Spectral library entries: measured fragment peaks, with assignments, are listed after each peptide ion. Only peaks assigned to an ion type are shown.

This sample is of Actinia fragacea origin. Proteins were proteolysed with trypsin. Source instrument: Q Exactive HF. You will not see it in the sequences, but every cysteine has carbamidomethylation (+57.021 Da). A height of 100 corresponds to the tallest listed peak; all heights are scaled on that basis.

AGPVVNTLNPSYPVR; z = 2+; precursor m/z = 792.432
1259.672   65.9 (y11);
1160.602   100.0 (y10);
1143.580   19.4 (y10-NH3);
1142.598   6.4 (y10-H2O);
1046.559   31.4 (y9);
945.511   40.0 (y8);
832.429   45.1 (y7);
735.400   6.4 (b8-NH3);
718.386   73.3 (y6);
700.375   6.2 (y6-H2O);
621.334   6.8 (y5);
534.301   9.0 (y4);
521.269   6.6 (b6-NH3);
424.255   18.1 (b5);
414.235   10.7 (int(VVNT));
396.259   23.7 (a5);
371.239   26.7 (y3);
325.187   47.9 (b4);
315.166   14.3 (int(VNT));
297.191   44.3 (a4);
296.196   6.0 (int(PVV));
254.149   7.4 (int(GPV));
228.134   5.1 (int(LN));
226.117   31.1 (b3);
216.098   4.7 (int(NT));
197.128   23.4 (int(PV));
175.119   19.5 (y1);
169.133   58.5 (int(PV-CO));
155.082   7.3 (int(GP));
136.076   18.2 (Imm-Y);
101.071   8.5 (a2)
Assignment confidence: 0.99

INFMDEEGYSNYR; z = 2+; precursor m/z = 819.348
1524.593   9.4 (y12);
1410.562   58.6 (y11);
1263.493   74.5 (y10);
1132.453   89.1 (y9);
1114.442   7.9 (y9-H2O);
1017.425   48.7 (y8);
999.412   8.7 (y8-H2O);
888.383   46.3 (y7);
870.369   4.2 (y7-H2O);
759.340   70.9 (y6);
702.317   14.1 (y5);
539.258   27.2 (y4);
452.225   7.2 (y3);
394.142   9.1 (int(FMD));
375.201   36.5 (b3);
338.182   5.3 (y2);
279.116   4.3 (int(FM));
262.118   14.2 (int(NF));
251.121   15.9 (int(FM-CO));
245.077   5.4 (int(DE));
234.123   17.1 (int(NF-CO));
228.134   100.0 (b2);
211.107   13.2 (b2-NH3);
200.139   11.0 (a2);
175.119   13.8 (y1);
136.076   18.5 (Imm-Y);
120.081   36.0 (Imm-F);
104.053   7.0 (Imm-M)
Assignment confidence: 0.99

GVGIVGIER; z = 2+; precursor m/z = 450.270
743.439   86.9 (y7);
686.416   7.0 (y6);
573.334   94.8 (y5);
474.266   51.6 (y4);
441.262   9.3 (precursor-H2O 2+);
327.202   10.1 (b4);
299.207   20.5 (a4);
287.134   6.1 (y2-NH3);
214.118   22.5 (b3);
175.119   58.4 (y1);
158.092   13.7 (y1-NH3);
157.097   29.8 (b2);
129.102   100.0 (a2);
102.055   6.9 (Imm-E)
Assignment confidence: 0.99

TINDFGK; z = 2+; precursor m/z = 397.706
693.353   6.6 (y6);
580.269   41.9 (y5);
563.242   9.9 (y5-NH3);
562.260   1.6 (y5-H2O);
466.227   6.9 (y4);
434.164   2.0 (int(NDFG));
377.144   6.3 (int(NDF));
351.201   25.4 (y3);
343.160   1.5 (int(IND));
230.076   12.2 (int(ND));
215.138   6.8 (b2);
204.133   19.3 (y2);
202.081   2.3 (int(ND-CO));
197.127   2.3 (b2-H2O);
187.143   100.0 (a2);
187.107   1.3 (y2-NH3);
186.123   4.5 (y2-H2O);
147.112   14.8 (y1);
130.086   6.1 (y1-NH3);
129.102   15.0 (y1-H2O);
120.080   40.0 (Imm-F)
Assignment confidence: 0.99

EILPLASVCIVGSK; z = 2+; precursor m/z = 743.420
1130.621   100.0 (y11);
1033.567   21.3 (y10);
920.485   81.5 (y9);
849.450   37.3 (y8);
762.414   13.1 (y7);
663.347   13.8 (y6);
622.855   7.6 (y12 2+ iso1);
622.357   7.2 (y12 2+);
565.813   49.8 (y11 2+);
503.318   8.4 (y5);
291.165   16.8 (y3);
282.180   18.1 (int(PLA));
243.133   86.4 (b2);
225.123   13.2 (b2-H2O);
215.138   91.5 (a2);
211.143   36.9 (int(LP));
183.149   48.4 (int(LP-CO));
147.112   6.9 (y1);
133.043   8.3 (Imm-C(cam));
129.102   9.6 (y1-H2O)
Assignment confidence: 0.99

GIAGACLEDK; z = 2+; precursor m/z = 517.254
863.390   48.0 (y8);
792.353   32.1 (y7);
735.328   8.5 (y6);
664.295   11.9 (y5);
504.264   8.2 (y4);
391.181   6.4 (y3);
373.170   4.9 (y3-H2O);
289.095   5.4 (int(GAC));
262.139   7.6 (y2);
242.149   5.1 (b3);
200.103   3.4 (int(AGA));
171.112   38.8 (b2);
147.112   18.3 (y1);
143.118   100.0 (a2);
133.043   5.0 (Imm-C(cam));
130.086   11.3 (y1-NH3);
129.102   21.6 (y1-H2O);
129.066   17.8 (int(AG));
102.055   4.2 (Imm-E);
101.071   5.3 (int(AG-CO))
Assignment confidence: 0.99